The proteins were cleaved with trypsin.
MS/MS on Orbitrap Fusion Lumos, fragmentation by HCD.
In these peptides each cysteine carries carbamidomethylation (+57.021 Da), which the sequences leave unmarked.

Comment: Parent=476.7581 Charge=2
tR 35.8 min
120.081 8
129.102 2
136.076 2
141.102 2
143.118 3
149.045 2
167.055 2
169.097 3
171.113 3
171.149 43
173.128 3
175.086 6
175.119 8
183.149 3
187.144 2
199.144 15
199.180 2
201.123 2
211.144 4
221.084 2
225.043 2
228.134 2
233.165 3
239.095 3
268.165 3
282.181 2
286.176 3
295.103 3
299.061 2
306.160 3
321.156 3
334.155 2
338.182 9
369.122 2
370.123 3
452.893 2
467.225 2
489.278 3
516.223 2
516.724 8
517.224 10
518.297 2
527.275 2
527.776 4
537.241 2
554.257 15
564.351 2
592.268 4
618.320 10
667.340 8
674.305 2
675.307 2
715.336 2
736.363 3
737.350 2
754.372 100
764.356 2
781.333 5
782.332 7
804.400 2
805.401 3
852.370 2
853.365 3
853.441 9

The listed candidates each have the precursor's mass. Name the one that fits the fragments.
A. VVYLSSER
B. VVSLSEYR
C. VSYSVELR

Answer: B, VVSLSEYR. Totals of matched b and y ions: 4 for A, 9 for B and 2 for C.

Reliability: 99%
What each peak is:
immonium Y: 136.076
a2: 171.149
int. SL-CO: 173.128
y1: 175.119
b2: 199.144
int. SL: 201.123
b3-H2O: 268.165
b3: 286.176
y2-NH3: 321.156
y2: 338.182
y3: 467.225
y4: 554.257
y5: 667.340
y6-H2O: 736.363
y6-NH3: 737.350
y6: 754.372
y7: 853.441